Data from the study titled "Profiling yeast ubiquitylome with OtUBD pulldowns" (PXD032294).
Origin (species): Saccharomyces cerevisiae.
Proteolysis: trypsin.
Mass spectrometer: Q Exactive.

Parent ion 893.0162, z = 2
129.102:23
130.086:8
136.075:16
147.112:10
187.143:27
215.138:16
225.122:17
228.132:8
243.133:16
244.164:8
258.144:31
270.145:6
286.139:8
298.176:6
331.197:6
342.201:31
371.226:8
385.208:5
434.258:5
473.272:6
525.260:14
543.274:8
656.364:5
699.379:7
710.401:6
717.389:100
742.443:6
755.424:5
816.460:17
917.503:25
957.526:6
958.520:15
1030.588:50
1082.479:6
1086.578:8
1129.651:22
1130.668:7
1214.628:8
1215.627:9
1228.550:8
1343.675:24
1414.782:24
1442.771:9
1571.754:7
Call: SGILGDLVLTVPWSSLK
Chance of being right: 90%
Modifications: none
Explained intensity: 65%
Bonds covered: 10 of 16
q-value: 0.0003
Organism: Saccharomyces cerevisiae
Stretches of unproven order: S1-I3, G5-D6, P12-W13, S14-L16
Peak identities:
| m/z | ion |
|---|---|
| 717.389 | y6 |
| 1030.588 | y9 |
| 258.144 | b3 |
| 187.143 | internal-LT-CO |
| 917.503 | y8 |
| 1414.782 | y13 |
| 129.102 | y1-H2O |
| 1129.651 | y10 |
| 816.460 | y7 |
| 215.138 | internal-LT |
| 525.260 | b6-H2O |
| 147.112 | y1 |
| 286.139 | internal-LGD |
| 371.226 | b4 |
| 130.086 | y1-NH3 |
| 543.274 | b6 |
| 699.379 | y6-H2O |
| 298.176 | internal-TVP |
| 755.424 | b8 |
| 656.364 | b7 |
| 385.208 | internal-GDLV |
| 434.258 | y4 |